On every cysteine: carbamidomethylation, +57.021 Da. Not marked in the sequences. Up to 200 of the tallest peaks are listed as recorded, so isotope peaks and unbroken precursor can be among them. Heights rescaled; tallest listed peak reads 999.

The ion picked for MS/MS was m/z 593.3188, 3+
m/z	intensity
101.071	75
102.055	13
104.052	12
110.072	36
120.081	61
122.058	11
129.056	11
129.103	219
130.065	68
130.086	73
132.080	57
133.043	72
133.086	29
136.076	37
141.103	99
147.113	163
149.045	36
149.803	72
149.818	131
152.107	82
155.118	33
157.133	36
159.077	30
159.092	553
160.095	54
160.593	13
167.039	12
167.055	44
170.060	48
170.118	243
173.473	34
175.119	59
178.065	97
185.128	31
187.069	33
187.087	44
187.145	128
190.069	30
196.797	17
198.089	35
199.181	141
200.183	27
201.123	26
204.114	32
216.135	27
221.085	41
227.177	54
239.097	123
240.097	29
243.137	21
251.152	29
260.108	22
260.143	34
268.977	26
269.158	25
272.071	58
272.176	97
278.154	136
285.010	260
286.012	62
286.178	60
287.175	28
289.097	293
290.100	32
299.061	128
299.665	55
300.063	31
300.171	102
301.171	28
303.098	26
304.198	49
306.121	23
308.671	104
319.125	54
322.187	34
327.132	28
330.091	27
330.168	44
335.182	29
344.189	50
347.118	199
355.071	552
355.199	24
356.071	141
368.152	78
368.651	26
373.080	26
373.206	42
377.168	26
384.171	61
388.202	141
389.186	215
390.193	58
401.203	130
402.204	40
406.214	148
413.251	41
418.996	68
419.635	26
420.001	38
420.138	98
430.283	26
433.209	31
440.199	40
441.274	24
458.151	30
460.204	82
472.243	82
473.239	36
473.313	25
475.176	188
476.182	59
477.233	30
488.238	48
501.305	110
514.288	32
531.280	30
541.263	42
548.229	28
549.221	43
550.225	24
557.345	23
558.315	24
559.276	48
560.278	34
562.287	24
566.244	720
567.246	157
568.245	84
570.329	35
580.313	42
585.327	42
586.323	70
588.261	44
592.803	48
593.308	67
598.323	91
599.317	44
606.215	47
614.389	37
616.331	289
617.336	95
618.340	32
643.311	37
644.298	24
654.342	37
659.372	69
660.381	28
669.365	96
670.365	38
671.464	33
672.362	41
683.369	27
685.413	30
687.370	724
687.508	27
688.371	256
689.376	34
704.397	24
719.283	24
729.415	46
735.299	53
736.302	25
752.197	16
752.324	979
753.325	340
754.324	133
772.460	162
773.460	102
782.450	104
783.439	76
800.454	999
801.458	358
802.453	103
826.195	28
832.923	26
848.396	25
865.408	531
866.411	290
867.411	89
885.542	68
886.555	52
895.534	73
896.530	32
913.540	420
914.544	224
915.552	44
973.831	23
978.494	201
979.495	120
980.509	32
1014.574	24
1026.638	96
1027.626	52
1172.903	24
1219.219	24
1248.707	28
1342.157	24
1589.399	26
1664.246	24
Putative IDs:
  KSAK(+86.04)DALLLWCQMK (prob. 55%)
  K(+86.04)SAKDALLLWCQMK (prob. 35%)
Too few site-determining ions to place the modification firmly.
Measured neutral mass: 1776.935 Da
Peak annotations for the leading candidate: Imm-Q 101.071; Imm-M 104.052; y1-H2O 129.103; y1-NH3 130.086; Imm-C(cam) 133.043; y1 147.113; internal-AL-CO 157.133; internal-SA 159.077; Imm-W 159.092; Imm-W isotope 160.095; internal-AL 185.128; internal-LL-CO 199.181; internal-LL-CO isotope 200.183; b2 216.135; internal-LL 227.177; internal-QM 260.108; y2-H2O 260.143; b3-H2O 269.158; internal-LW-CO 272.176; y2 278.154; internal-AK(+86.04) 286.178; b3 287.175; internal-CQ 289.097; internal-CQ isotope 290.100; b5-H2O^2+ 299.665; internal-LW 300.171; internal-LW isotope 301.171; b5^2+ 308.671; internal-WC-CO 319.125; internal-K(+86.04)D 330.168; b6-H2O^2+ 335.182; b6^2+ 344.189; internal-WC 347.118; y5-NH3^2+ 368.152; y5-NH3^2+ isotope 368.651; y3-H2O 388.202; y3-NH3 389.186; y3-NH3 isotope 390.193; internal-AK(+86.04)D 401.203; internal-AK(+86.04)D isotope 402.204; y3 406.214; internal-CQM 420.138; y6^2+ 433.209; internal-LWC 460.204; internal-AK(+86.04)DA 472.243; a4 473.313; internal-WCQ 475.176; internal-WCQ isotope 476.182; internal-SAK(+86.04)D 488.238; b4 501.305; internal-K(+86.04)DAL 514.288; y4-NH3 549.221; y4-NH3 isotope 550.225; y4 566.244; y4 isotope 567.246; y4 2nd isotope 568.245; internal-LWCQ 588.261; b5-H2O 598.323; internal-WCQM 606.215; b5 616.331; b5 isotope 617.336; b5 2nd isotope 618.340; a6 659.372; a6 isotope 660.381; b6-H2O 669.365; b6-H2O isotope 670.365; b6 687.370; b6 isotope 688.371; b6 2nd isotope 689.376; y5-NH3 735.299; y5-NH3 isotope 736.302; y5 752.324; y5 isotope 753.325; y5 2nd isotope 754.324; a7 772.460; a7 isotope 773.460; b7-H2O 782.450; b7 800.454; b7 isotope 801.458; y6 865.408; y6 isotope 866.411; y6 2nd isotope 867.411; a8 885.542; b8-H2O 895.534; b8-H2O isotope 896.530; b8 913.540; b8 isotope 914.544; b8 2nd isotope 915.552; y7 978.494; y7 isotope 979.495

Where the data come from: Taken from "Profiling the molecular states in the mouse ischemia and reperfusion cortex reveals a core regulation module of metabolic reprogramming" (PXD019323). In terms of species, the sample is from Mus musculus. The proteins had been digested by trypsin. The measurements used Q Exactive Plus as the mass spectrometer and HCD for fragmentation.